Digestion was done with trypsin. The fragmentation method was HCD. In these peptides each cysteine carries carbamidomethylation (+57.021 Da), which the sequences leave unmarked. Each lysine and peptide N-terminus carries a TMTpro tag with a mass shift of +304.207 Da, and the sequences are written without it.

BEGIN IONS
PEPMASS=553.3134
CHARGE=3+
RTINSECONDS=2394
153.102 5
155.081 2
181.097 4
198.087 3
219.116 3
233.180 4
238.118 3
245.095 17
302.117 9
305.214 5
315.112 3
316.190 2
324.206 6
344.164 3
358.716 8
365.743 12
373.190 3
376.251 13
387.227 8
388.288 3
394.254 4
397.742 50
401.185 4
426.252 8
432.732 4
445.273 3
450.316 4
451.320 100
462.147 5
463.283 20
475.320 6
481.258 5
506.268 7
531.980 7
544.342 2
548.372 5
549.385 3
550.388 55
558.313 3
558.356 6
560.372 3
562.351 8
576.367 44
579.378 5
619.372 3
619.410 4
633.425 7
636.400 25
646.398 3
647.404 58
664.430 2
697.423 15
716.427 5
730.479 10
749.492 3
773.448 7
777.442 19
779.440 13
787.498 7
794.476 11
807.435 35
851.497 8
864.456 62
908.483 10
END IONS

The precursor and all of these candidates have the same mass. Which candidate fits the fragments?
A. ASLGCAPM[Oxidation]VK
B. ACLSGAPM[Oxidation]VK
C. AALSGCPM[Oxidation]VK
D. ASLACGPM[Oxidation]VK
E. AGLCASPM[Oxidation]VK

D - ASLACGPM[Oxidation]VK.

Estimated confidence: firm
Peak labels: y1 (451.320), y2 (550.388), y3 (697.423), y4 (794.476), y4²⁺ (397.742), y5 (851.497), y5²⁺ (426.252), y6²⁺ (506.268), b1 (376.251), b2 (463.283), b3 (576.367), b4 (647.404), b5 (807.435), b6 (864.456), y3-CH4SO (633.425), y4-CH4SO (730.479), y4-NH3 (777.442), y4-CH4SO²⁺ (365.743), y5-CH4SO (787.498), y5-CH4SO²⁺ (394.254), b2-H2O (445.273), b3-H2O (558.356), a3 (548.372), a4 (619.410), a5 (779.440), precursor-CH4SO³⁺ (531.980), int GP (155.081), int PM[Oxidation] (245.095), int GPM[Oxidation] (302.117), int CGP (315.112), int PM[Oxidation]V (344.164), int GPM[Oxidation]V (401.185), int CGPM[Oxidation] (462.147), whole tag (305.214)